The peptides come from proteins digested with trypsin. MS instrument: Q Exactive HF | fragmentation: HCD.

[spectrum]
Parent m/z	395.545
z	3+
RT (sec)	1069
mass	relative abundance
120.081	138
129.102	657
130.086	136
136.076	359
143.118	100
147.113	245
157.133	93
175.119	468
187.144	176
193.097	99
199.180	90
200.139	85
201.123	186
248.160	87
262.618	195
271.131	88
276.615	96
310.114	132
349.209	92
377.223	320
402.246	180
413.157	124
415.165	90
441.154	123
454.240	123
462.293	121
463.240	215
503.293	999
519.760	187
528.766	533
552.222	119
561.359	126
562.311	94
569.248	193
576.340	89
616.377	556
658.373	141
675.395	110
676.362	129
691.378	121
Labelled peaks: 175.119: y1, 402.246: y3, 503.293: y4, 616.377: y5, 377.223: y6^2, 528.766: y9^2, 569.248: b5, 454.240: y8-H2O^2, 519.760: y9-H2O^2, 415.165: b4-NH3, 552.222: b5-NH3, 276.615: b5-NH3^2, 310.114: internal GDH, 441.154: internal MGDH
Suggested sequence: KMGDHLTNLR [almost certain]
Elemental formula: C49H85N17O15S | Bond coverage: 6 of 9 | Observed mass: 1183.613 Da